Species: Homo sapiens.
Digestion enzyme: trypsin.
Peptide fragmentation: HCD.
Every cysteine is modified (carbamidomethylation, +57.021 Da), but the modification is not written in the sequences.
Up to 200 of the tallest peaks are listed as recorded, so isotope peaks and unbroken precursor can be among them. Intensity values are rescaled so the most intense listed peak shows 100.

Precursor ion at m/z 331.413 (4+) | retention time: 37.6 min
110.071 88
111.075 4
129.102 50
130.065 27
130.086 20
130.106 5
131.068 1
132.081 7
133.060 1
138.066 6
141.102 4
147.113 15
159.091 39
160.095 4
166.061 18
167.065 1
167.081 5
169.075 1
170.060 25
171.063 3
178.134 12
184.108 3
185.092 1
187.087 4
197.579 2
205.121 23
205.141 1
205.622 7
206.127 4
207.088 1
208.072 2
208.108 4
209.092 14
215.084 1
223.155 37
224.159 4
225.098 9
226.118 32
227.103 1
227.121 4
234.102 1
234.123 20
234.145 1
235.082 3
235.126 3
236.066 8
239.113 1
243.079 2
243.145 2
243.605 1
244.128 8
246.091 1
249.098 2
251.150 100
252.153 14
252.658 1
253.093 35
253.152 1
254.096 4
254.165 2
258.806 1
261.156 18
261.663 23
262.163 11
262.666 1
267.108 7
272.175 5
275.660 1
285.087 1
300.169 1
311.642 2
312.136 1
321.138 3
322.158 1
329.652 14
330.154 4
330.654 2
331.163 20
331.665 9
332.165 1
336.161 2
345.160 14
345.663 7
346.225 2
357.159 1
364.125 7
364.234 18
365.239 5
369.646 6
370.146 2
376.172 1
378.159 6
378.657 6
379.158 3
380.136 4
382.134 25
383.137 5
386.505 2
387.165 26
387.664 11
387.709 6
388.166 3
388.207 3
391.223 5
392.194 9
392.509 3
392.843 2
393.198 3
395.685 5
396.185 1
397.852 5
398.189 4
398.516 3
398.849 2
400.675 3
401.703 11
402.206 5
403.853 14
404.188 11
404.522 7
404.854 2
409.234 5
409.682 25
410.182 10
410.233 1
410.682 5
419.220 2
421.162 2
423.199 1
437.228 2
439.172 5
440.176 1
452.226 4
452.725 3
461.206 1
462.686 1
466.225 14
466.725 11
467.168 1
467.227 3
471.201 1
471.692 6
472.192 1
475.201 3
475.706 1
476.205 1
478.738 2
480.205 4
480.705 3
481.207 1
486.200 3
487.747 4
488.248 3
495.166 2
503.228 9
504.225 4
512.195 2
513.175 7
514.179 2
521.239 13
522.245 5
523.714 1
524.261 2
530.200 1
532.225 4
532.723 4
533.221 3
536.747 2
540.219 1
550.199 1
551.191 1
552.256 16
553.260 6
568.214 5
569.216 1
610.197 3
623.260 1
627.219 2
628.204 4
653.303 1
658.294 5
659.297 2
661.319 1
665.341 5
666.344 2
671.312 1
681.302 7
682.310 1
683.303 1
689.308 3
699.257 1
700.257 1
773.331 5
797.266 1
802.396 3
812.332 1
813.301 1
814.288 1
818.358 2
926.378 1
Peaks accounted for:
  147.113 y1
  261.156 y2
  392.194 y3
  521.239 y4
  658.294 y5
  329.652 y5^2
  387.165 y6^2
  480.205 y7^2
  536.747 y8^2
  403.853 y9^3
  251.150 b2
  364.234 b3
  275.660 b4^2
  665.341 b5
  802.396 b6
  401.703 b6^2
  466.225 b7^2
  129.102 y1-H2O
  130.086 y1-NH3
  243.145 y2-H2O
  244.128 y2-NH3
  503.228 y4-H2O
  321.138 y5-NH3^2
  378.159 y6-H2O^2
  471.201 y7-H2O^2
  471.692 y7-NH3^2
  346.225 b3-H2O
  223.155 a2
  225.098 internal DH-CO
  239.113 internal HE-CO
  246.091 internal MN
  249.098 internal HE-H2O
  253.093 internal DH
  267.108 internal HE
  272.175 internal LW-CO
  300.169 internal LW
  364.125 internal DHE-H2O
  382.134 internal DHE
  437.228 internal HLW
  439.172 internal WDH
  512.195 internal HEMN
  513.175 internal DHEM
  552.256 internal HLWD
  568.214 internal WDHE
  110.071 imm H
  159.091 imm W
  111.075 imm H isotope
  130.106 y1-H2O isotope
  160.095 imm W isotope
  224.159 a2 isotope
  252.153 b2 isotope
  254.096 internal DH isotope
  330.154 y5^2 isotope
  330.654 y5^2 2nd isotope
  365.239 b3 isotope
  383.137 internal DHE isotope
  387.664 y6^2 isotope
  388.166 y6^2 2nd isotope
  393.198 y3 isotope
  402.206 b6^2 isotope
  404.188 y9^3 isotope
  404.522 y9^3 2nd isotope
  404.854 y9^3 3rd isotope
  440.176 internal WDH isotope
  466.725 b7^2 isotope
  467.227 b7^2 2nd isotope
  472.192 y7-NH3^2 isotope
  480.705 y7^2 isotope
  481.207 y7^2 2nd isotope
  514.179 internal DHEM isotope
  522.245 y4 isotope
  553.260 internal HLWD isotope
  569.216 internal WDHE isotope
  659.297 y5 isotope
  666.344 b5 isotope
Proposed sequence: LHLWDHEMNK (prob. 0.99)
Calculated monoisotopic mass: 1321.6237 Da
Explained intensity: 59%
Taxon: Homo sapiens